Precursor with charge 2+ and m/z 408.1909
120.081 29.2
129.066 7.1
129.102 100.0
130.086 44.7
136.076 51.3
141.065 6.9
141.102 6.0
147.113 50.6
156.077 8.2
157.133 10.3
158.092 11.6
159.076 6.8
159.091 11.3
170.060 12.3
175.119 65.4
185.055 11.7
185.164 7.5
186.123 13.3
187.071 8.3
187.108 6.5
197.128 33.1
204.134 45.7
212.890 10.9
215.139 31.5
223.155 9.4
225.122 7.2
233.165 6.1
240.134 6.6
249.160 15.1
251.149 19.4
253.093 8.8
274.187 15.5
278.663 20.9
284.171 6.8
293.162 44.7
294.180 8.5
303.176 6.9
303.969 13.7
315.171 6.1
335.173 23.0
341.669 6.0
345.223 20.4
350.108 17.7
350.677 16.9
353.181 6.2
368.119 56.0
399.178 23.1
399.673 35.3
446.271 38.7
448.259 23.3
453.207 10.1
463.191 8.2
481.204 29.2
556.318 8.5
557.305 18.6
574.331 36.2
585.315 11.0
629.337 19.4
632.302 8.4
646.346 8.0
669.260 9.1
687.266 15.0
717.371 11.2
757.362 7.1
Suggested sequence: DDHLMGK (confident, 99%)
Modifications: none
Molecular formula: C33H54N10O12S
Mass error: +3.6 ppm
Explained intensity: 46%
Bonds covered: 6 of 6
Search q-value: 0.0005
From protein: Luc7-like protein 3 (LUC7L3, O95232)
Species: Homo sapiens
Termini: one end was not made by the enzyme
Assigned peaks:
120.081 29.2 (unassigned)
129.066 7.1 (unassigned)
129.102 100.0 (y1-H2O)
130.086 44.7 (y1-NH3)
136.076 51.3 (unassigned)
141.065 6.9 (unassigned)
141.102 6.0 (unassigned)
147.113 50.6 (y1)
156.077 8.2 (unassigned)
157.133 10.3 (unassigned)
158.092 11.6 (unassigned)
159.076 6.8 (unassigned)
159.091 11.3 (unassigned)
170.060 12.3 (unassigned)
175.119 65.4 (unassigned)
185.055 11.7 (unassigned)
185.164 7.5 (unassigned)
186.123 13.3 (y2-H2O)
187.071 8.3 (unassigned)
187.108 6.5 (y2-NH3)
197.128 33.1 (unassigned)
204.134 45.7 (y2)
212.890 10.9 (unassigned)
215.139 31.5 (unassigned)
223.155 9.4 (unassigned)
225.122 7.2 (unassigned)
233.165 6.1 (unassigned)
240.134 6.6 (unassigned)
249.160 15.1 (unassigned)
251.149 19.4 (unassigned)
253.093 8.8 (unassigned)
274.187 15.5 (unassigned)
278.663 20.9 (unassigned)
284.171 6.8 (unassigned)
293.162 44.7 (y5²⁺)
294.180 8.5 (unassigned)
303.176 6.9 (unassigned)
303.969 13.7 (unassigned)
315.171 6.1 (unassigned)
335.173 23.0 (y3)
341.669 6.0 (y6-H2O²⁺)
345.223 20.4 (unassigned)
350.108 17.7 (b3-H2O)
350.677 16.9 (y6²⁺)
353.181 6.2 (unassigned)
368.119 56.0 (b3)
399.178 23.1 (parent-H2O²⁺)
399.673 35.3 (parent-NH3²⁺)
446.271 38.7 (unassigned)
448.259 23.3 (y4)
453.207 10.1 (a4)
463.191 8.2 (b4-H2O)
481.204 29.2 (b4)
556.318 8.5 (unassigned)
557.305 18.6 (unassigned)
574.331 36.2 (unassigned)
585.315 11.0 (y5)
629.337 19.4 (unassigned)
632.302 8.4 (unassigned)
646.346 8.0 (unassigned)
669.260 9.1 (b6)
687.266 15.0 (unassigned)
717.371 11.2 (unassigned)
757.362 7.1 (unassigned)

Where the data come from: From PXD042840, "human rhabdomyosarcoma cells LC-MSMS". This one is from Homo sapiens. Experimental condition: strain: RD cell line; EV-A71 strain H; material: cells; medium: DMEM with 2% FBS; treatment: EV-A71 infection + Pien Tze Huang; dose: 20 µg/mL Pien Tze Huang; MOI 0.01; time: 24 h. The peptides result from digestion with trypsin. Instrument: Q Exactive HF; fragmentation: HCD.